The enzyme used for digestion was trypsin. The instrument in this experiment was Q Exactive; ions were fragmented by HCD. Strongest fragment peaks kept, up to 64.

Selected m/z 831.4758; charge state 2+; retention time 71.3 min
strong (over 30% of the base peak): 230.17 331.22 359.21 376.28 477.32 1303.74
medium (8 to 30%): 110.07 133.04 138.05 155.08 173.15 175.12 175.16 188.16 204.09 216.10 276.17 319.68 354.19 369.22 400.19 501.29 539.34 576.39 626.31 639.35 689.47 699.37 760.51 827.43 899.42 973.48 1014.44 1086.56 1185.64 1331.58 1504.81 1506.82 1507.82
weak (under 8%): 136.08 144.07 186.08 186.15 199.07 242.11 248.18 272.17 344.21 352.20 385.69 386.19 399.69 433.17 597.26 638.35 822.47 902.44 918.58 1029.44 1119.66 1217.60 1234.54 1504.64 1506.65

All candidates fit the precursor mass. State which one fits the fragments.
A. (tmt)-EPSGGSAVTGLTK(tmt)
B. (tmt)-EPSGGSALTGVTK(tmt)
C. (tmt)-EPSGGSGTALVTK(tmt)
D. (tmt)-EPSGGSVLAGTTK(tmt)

Pick C, (tmt)-EPSGGSGTALVTK(tmt).

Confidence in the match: 0.99
Peak identities:
376.28  y1
477.32  y2
576.39  y3
689.47  y4
760.51  y5
918.58  y7
1119.66  y10
1303.74  y12
359.21  b1
902.44  b8
973.48  b9
1086.56  b10
1185.64  b11
331.22  a1
822.47  parent-H2O²⁺
242.11  int(PSG)
230.17  tag ion